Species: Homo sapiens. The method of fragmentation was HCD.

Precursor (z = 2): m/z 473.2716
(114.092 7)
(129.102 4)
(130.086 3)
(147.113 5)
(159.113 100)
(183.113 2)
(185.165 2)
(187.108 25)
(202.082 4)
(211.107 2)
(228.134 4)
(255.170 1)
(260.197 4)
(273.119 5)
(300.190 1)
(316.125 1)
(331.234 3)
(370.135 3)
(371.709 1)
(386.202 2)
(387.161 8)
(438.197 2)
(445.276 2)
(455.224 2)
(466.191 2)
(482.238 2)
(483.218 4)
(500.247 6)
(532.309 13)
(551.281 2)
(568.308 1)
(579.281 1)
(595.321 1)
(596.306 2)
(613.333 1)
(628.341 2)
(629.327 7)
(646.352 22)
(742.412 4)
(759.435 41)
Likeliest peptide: SVLNSNAIK, secure, 99%
Modified residues: none
Mass error: -0.5 ppm
Intensity explained: 85%
Cleavages seen: 7 of 8
Protein: Dickkopf-related protein 1 (DKK1, O94907)
Residues: 35-43
Protein's organism: Homo sapiens
Measured neutral mass: 944.529 Da
Order not fixed by the main ion series: S1-V2
Ions assigned:
(114.092 7) unknown
(129.102 4) y1-18
(130.086 3) y1-17
(147.113 5) y1
(159.113 100) a2
(183.113 2) unknown
(185.165 2) unknown
(187.108 25) b2
(202.082 4) int NS
(211.107 2) unknown
(228.134 4) int LN
(255.170 1) unknown
(260.197 4) y2
(273.119 5) int SNA
(300.190 1) b3
(316.125 1) int NSN
(331.234 3) y3
(370.135 3) unknown
(371.709 1) y7-17(2+)
(386.202 2) int SNAI
(387.161 8) int NSNA
(438.197 2) unknown
(445.276 2) y4
(455.224 2) unknown
(466.191 2) unknown
(482.238 2) unknown
(483.218 4) unknown
(500.247 6) unknown
(532.309 13) y5
(551.281 2) unknown
(568.308 1) unknown
(579.281 1) unknown
(595.321 1) unknown
(596.306 2) unknown
(613.333 1) unknown
(628.341 2) y6-18
(629.327 7) y6-17
(646.352 22) y6
(742.412 4) y7-17
(759.435 41) y7